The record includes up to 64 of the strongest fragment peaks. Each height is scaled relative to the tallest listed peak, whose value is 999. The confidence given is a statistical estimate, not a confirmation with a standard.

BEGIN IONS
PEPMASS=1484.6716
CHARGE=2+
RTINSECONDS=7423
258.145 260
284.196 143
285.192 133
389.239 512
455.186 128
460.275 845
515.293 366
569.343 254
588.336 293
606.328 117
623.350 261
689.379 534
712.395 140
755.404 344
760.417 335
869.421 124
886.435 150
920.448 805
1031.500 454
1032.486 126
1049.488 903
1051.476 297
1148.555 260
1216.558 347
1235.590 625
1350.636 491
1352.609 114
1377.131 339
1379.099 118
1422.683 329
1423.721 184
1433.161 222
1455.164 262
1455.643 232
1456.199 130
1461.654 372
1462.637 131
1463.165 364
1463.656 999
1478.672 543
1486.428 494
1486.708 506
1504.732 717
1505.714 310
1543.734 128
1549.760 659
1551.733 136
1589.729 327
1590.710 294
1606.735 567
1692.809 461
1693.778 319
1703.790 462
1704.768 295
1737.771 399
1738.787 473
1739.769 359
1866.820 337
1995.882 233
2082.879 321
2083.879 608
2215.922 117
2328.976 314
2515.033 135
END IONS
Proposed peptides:
- AVIK[Carbamyl]NADMSEEMQQDSVEC[Carbamidomethyl]ATQALEK: 95%
- [Carbamyl]-AVIKNADMSEEMQQDSVEC[Carbamidomethyl]ATQALEK: 5%
The peaks do not settle the modification site.
PTMs: carbamylation on K4 and carbamidomethylation on C19
Chemical formula: C119H198N34O48S3
Matched intensity: 52%
Protein: Dynein light chain 1, cytoplasmic (DYNLL1, P63167)
Position in protein: 6-31
Taxon: Homo sapiens
Residues the ladder does not order: A1-I3, K4-N5, L24-K26
Ions assigned for the first candidate:
* 258.145 = y2-H2O
* 284.196 = b3
* 285.192 = internal IK[Carbamyl]
* 389.239 = y3
* 460.275 = y4
* 569.343 = b5
* 588.336 = y5
* 623.350 = b6-NH3
* 689.379 = y6
* 755.404 = b7
* 760.417 = y7
* 869.421 = b8-NH3
* 886.435 = b8
* 920.448 = y8
* 1049.488 = y9
* 1148.555 = y10
* 1235.590 = y11
* 1350.636 = y12
* 1461.654 = y13-NH3
* 1478.672 = y13
* 1589.729 = y14-NH3
* 1606.735 = y14
* 1737.771 = y15
* 1738.787 = y15+i
* 1866.820 = y16
* 1995.882 = y17
* 2082.879 = y18
* 2083.879 = y18+i
* 2328.976 = y20

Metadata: The analysed material came from Homo sapiens. The sample: strain: LoVo. The digest was prepared with trypsin. Fragmentation method: HCD.